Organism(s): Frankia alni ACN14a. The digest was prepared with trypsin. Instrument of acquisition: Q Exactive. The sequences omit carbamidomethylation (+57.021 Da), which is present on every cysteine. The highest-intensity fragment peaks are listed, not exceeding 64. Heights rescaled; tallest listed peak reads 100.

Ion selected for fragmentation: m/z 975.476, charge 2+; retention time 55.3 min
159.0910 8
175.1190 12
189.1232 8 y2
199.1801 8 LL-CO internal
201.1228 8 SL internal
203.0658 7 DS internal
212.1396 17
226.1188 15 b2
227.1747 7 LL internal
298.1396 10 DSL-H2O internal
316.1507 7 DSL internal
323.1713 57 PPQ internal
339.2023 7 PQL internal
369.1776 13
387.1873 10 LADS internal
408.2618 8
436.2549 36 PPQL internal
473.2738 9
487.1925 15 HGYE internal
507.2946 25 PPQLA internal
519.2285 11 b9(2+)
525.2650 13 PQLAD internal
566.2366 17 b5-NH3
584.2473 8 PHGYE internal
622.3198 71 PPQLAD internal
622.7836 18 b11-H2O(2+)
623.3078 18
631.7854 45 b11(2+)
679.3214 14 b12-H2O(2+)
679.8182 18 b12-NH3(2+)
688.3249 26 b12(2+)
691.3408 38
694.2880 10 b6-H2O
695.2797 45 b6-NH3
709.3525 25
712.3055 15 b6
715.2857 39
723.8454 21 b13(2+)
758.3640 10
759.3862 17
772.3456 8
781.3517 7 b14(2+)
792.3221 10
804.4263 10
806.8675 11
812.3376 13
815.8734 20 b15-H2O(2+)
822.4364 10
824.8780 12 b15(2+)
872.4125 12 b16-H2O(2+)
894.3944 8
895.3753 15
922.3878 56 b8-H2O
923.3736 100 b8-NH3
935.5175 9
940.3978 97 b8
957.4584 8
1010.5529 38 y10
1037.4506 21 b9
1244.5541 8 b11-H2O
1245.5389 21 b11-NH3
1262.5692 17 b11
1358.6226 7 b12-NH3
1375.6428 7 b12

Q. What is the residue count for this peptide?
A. 18 amino acid residues.

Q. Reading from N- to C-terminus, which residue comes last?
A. G = glycine.

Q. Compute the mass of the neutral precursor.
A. Using (m/z − 1.00728) × 2, the mass is 1948.937 Da.

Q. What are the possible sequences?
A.
1. QPHGYEPMPPQLADSLLG | almost certain, 99%

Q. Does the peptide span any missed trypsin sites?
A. No site was missed.

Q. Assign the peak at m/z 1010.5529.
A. The peak at m/z 1010.5529 is y10: the last 10 residues (PPQLADSLLG), charge 1+.

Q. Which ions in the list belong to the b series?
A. b2, b6, b8, b9, b11, b12, b13, b14 and b15.

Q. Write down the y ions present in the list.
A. y2 and y10.